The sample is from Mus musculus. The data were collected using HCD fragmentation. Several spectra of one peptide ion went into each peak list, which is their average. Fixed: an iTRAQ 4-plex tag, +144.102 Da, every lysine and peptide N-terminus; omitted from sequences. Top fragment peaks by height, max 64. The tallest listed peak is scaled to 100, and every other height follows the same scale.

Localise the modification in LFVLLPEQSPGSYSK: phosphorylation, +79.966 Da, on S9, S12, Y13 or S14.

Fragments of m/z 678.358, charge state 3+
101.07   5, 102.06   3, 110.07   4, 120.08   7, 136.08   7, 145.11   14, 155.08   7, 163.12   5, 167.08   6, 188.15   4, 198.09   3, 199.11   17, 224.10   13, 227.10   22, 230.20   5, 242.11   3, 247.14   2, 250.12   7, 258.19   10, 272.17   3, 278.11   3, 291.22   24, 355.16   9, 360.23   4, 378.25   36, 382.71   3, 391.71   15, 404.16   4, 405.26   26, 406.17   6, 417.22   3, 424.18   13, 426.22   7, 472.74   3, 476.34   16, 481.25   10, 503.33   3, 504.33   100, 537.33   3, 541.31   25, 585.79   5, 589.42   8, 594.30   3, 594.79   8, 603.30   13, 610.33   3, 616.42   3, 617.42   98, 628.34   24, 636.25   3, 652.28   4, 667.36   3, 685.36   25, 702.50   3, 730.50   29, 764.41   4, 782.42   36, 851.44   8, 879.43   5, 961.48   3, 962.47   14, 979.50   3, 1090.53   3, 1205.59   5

y4 at 628.34, y5 at 685.36 and y6 at 782.42: consistent with S9, not with S12. What is seen for y3 at 541.31, y5 at 685.36 and y6 at 782.42 fits S9 and does not fit Y13. S9 accounts for y2 at 378.25, y5 at 685.36 and y6 at 782.42, which S14 cannot do. It is on S9, making the peptide LFVLLPEQS[Phospho]PGSYSK.

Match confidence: high
Identified fragments: 101.07: Q immonium; 102.06: E immonium; 120.08: F immonium; 136.08: Y immonium; 145.11: tag ion; 155.08: PG internal; 199.11: PE-CO internal; 224.10: PGS-H2O internal; 227.10: PE internal; 230.20: a1; 242.11: PGS internal; 247.14: FV internal; 258.19: b1; 291.22: y1; 355.16: PEQ internal; 360.23: y2-H2O; 378.25: y2; 382.71: y6-H2O(2+); 391.71: y6(2+); 405.26: b2; 426.22: y7-H3PO4(2+); 476.34: a3; 504.33: b3; 541.31: y3; 589.42: a4; 603.30: y10-H3PO4(2+); 610.33: y4-H2O; 617.42: b4; 628.34: y4; 652.28: y10(2+); 667.36: y5-H2O; 685.36: y5; 702.50: a5; 730.50: b5; 764.41: y6-H2O; 782.42: y6; 851.44: y7-H3PO4; 879.43: y14-H2O(2+); 979.50: y8-H3PO4; 1205.59: y10-H3PO4